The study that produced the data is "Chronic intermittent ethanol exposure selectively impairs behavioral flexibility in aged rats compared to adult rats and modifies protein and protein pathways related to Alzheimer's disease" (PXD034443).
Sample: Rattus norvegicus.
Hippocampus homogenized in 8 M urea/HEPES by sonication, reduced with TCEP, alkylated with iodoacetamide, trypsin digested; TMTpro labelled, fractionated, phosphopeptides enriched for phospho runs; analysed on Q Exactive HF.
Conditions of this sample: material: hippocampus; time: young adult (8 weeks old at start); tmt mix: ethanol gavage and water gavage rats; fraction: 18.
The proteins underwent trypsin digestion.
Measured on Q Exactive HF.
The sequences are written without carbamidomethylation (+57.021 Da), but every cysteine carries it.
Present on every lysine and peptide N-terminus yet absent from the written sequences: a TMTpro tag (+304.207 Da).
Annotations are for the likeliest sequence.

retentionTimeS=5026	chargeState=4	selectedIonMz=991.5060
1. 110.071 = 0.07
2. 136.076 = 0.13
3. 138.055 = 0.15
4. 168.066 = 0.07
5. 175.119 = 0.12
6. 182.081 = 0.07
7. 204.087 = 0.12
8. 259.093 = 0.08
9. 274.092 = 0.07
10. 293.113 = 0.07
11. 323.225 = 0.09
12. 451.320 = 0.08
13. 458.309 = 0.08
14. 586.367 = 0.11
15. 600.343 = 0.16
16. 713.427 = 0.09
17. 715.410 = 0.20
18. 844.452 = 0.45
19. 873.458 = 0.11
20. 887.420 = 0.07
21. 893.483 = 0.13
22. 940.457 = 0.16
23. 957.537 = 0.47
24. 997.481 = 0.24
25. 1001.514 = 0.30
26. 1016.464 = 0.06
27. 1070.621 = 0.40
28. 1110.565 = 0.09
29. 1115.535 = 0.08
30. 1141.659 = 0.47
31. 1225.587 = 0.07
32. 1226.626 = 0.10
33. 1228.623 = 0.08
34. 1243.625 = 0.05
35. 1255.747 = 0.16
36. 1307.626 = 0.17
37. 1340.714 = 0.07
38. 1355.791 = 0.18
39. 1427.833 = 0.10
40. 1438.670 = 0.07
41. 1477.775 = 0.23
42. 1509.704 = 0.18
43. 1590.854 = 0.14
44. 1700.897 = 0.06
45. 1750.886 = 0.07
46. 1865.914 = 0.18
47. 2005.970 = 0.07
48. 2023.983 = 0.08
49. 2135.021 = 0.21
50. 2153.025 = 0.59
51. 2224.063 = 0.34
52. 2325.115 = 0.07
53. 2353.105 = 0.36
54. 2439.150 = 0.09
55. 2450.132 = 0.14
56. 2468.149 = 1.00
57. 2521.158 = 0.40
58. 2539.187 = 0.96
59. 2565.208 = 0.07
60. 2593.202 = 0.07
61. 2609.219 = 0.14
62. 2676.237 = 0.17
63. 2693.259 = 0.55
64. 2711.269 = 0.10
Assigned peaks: y10 at 1141.659; y8 at 957.537; y7 at 844.452; y9 at 1070.621; b6 at 1001.514; y6 at 715.410; y12 at 1355.791; b3 at 600.343; y1 at 175.119; y5 at 586.367; b5 at 873.458; b9 at 1226.626; b4 at 713.427; y4 at 458.309; immonium H at 110.071; b16-NH3 at 2005.970
Best match: SAHLCQPAGIHICDGTEAENAATLALLEEQGLIR [0.90]
Theoretical neutral mass: 3961.9951 Da
Matched intensity: 28%
Cleavages seen: 14 of 33
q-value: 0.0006